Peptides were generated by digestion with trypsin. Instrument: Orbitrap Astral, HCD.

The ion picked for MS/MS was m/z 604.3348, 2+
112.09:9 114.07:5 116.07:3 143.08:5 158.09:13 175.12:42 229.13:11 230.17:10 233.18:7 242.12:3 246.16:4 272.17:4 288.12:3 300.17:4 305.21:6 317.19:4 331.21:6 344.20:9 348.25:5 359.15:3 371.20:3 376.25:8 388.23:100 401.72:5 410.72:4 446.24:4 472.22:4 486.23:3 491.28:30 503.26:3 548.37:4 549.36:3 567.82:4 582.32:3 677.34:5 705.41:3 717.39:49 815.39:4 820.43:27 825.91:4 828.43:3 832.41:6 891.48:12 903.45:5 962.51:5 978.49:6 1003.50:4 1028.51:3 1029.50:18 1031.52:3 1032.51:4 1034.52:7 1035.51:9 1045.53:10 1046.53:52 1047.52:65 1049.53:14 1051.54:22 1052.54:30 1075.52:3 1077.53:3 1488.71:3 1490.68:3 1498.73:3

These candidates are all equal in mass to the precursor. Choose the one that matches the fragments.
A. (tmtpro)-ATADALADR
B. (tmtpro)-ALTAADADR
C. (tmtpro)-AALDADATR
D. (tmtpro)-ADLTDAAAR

The peptide is (tmtpro)-ADLTDAAAR (D). b and y ions with a match: 3 for A, 3 for B, 3 for C and 13 for D.

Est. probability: 0.99
Assignments:
112.09,imm. R-17
143.08,int(AA)
158.09,y1-17
175.12,y1
229.13,y2-17
246.16,y2
288.12,int(TDA)
300.17,y3-17
305.21,tag ion
317.19,y3
348.25,a1
359.15,int(TDAA)
371.20,y4-17
376.25,b1
388.23,y4
486.23,y5-17
491.28,b2
503.26,y5
705.41,b4
717.39,y7
815.39,y8-17
820.43,b5
832.41,y8
891.48,b6
962.51,b7